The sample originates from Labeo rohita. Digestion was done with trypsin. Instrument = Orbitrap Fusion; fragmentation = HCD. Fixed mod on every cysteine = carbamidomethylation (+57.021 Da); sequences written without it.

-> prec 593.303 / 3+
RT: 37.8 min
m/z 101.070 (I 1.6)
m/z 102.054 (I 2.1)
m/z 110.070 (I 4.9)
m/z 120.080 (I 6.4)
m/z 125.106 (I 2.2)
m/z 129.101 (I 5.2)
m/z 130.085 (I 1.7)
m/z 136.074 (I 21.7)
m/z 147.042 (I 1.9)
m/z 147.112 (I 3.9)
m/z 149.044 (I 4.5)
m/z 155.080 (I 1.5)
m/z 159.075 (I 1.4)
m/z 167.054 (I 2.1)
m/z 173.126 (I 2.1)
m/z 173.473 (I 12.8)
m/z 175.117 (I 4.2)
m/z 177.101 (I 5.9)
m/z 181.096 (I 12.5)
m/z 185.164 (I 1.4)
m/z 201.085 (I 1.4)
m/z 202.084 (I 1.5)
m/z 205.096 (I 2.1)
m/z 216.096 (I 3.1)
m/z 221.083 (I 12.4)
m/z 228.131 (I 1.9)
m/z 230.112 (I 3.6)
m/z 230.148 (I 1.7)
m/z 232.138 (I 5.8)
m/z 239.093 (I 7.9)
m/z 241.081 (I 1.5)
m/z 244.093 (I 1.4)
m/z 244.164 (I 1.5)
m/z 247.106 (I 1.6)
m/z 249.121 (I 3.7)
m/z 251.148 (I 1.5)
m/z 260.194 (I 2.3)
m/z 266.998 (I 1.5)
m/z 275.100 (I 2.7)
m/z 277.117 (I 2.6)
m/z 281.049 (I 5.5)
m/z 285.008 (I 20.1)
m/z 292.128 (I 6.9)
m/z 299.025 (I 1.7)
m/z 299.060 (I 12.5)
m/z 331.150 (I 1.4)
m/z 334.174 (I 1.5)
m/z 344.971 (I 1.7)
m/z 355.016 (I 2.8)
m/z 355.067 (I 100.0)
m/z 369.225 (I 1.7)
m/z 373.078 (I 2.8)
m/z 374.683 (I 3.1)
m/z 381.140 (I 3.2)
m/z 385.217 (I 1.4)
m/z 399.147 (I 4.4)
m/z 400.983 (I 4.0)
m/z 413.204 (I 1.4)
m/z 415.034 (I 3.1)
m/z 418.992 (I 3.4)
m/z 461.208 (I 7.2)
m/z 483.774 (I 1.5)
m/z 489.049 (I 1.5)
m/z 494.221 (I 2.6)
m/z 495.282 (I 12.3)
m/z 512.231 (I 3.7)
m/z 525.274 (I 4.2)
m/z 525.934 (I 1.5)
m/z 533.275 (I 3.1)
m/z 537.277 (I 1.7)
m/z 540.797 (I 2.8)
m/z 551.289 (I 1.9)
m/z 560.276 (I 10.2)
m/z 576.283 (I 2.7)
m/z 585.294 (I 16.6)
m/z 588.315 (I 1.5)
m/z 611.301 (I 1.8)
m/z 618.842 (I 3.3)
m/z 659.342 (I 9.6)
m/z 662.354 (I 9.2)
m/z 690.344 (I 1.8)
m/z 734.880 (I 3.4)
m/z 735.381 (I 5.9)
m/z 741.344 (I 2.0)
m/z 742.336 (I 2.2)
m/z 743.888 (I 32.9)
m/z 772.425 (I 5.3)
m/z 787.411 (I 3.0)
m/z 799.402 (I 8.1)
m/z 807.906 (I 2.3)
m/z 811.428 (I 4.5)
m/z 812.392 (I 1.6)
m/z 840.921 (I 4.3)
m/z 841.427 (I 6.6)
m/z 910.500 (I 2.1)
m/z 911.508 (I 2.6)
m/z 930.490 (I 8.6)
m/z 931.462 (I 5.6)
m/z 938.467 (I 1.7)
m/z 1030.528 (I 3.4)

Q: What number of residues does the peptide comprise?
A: Residue count: 16.

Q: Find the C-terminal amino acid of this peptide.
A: R, that is, arginine.

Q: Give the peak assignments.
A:
175.117 y1+ +R
369.225 y3+ +PP
483.774 y9++
540.797 y10++ +N
618.842 y12++ +GV
662.354 y13++ +S
743.888 y14++ +Y
292.128 b2+ +YQ
734.880 y14-H2O++
735.381 y14-NH3++
799.402 y15-NH3++
275.100 b2-NH3+
101.070 Q immonium
136.074 Y immonium

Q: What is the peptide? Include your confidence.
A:
1. YQYSGVNSGRPVTPPR (0.99)